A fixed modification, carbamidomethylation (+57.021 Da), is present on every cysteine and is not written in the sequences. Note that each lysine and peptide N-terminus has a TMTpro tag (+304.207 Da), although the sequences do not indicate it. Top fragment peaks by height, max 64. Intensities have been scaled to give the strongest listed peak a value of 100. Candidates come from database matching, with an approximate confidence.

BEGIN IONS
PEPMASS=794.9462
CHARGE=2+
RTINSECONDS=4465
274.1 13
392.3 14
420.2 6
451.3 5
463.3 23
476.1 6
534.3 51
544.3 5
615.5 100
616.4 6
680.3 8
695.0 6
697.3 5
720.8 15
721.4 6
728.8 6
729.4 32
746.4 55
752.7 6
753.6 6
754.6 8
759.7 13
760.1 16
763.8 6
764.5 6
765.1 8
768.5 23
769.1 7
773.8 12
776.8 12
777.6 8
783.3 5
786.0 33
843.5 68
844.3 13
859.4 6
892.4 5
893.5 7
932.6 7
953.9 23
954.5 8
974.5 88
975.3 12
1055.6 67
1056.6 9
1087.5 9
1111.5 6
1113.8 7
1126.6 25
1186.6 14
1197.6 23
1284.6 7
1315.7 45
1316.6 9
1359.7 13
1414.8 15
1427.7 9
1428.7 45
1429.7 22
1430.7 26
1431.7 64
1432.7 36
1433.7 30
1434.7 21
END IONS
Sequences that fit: {"SAAPDLDLVEVR": 0.99}
Elemental formula: C63[13C]7H118N16[15N]2O23
Calculated mass: 1587.8793 Da
Error: -0.9 ppm
Precursor neutral mass: 1587.878 Da
Fragment matches: 274.1 = y(2) | 392.3 = b(1) | 463.3 = b(2) | 534.3 = b(3) | 615.5 = y(5) | 616.4 = y(5) iso1 | 746.4 = b(5) | 786.0 = p-H2O^2 | 843.5 = y(7) | 844.3 = y(7) iso1 | 859.4 = b(6) | 974.5 = b(7) | 975.3 = b(7) iso1 | 1055.6 = y(9) | 1056.6 = y(9) iso1 | 1087.5 = b(8) | 1126.6 = y(10) | 1186.6 = b(9) | 1197.6 = y(11) | 1315.7 = b(10) | 1316.6 = b(10) iso1 | 1414.8 = b(11)

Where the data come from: The sample analysed here came from Streptomyces formicae. Recorded for this sample: material: whole-cell biomass; medium: SFM agar; time: 5 days growth. Digested with trypsin. Spectra from Orbitrap Eclipse, fragmentation method CID. The fragment scans are low resolution (about ±0.5 m/z).